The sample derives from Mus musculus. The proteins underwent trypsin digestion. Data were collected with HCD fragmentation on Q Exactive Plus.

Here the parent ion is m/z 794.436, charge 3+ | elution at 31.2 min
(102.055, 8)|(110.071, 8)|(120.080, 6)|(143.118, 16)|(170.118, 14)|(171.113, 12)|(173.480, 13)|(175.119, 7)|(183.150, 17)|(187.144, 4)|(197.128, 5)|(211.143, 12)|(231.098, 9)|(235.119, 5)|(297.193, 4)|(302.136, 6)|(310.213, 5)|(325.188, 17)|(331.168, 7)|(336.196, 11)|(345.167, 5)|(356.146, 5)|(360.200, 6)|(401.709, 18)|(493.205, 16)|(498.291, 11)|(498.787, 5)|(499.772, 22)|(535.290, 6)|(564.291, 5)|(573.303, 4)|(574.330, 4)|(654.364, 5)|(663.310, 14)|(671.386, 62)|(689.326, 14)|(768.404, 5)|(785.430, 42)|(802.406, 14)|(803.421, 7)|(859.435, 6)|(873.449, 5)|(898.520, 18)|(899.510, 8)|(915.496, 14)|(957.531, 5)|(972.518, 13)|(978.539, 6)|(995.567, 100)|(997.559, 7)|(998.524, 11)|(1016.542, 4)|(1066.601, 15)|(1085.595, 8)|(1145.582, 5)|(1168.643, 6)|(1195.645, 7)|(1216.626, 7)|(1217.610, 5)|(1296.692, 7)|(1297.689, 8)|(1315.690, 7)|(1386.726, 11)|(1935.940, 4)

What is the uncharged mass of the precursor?
2380.286 Da [(m/z − 1.00728) × 3].

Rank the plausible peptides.
#1 VAPEEHPVLLTEAPLNPK[+86.0368]ANR [strong]

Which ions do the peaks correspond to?
175.119 -> y1 +R; 360.200 -> y3 +AN; 574.330 -> y4 +K[+86.0368]; 671.386 -> y5 +P; 336.196 -> y5^2; 785.430 -> y6 +N; 898.520 -> y7 +L; 995.567 -> y8 +P; 498.291 -> y8^2; 1066.601 -> y9 +A; 1195.645 -> y10 +E; 1296.692 -> y11 +T; 171.113 -> b2 +VA; 663.310 -> b6; 859.435 -> b8 +PV; 972.518 -> b9 +L; 1085.595 -> b10 +L; 1315.690 -> b12 +TE; 1386.726 -> b13 +A; 654.364 -> y5-17; 768.404 -> y6-17; 978.539 -> y8-17; 1168.643 -> b11-18; 1297.689 -> b12-18; 143.118 -> a2; 183.150 -> PL-28 internal; 197.128 -> PV internal; 211.143 -> PL internal; 231.098 -> TE internal; 235.119 -> HP internal; 302.136 -> TEA internal; 310.213 -> PVL internal; 325.188 -> PLN internal; 356.146 -> PEE internal; 493.205 -> PEEH internal; 689.326 -> PEEHPV internal; 102.055 -> imm. E; 110.071 -> imm. H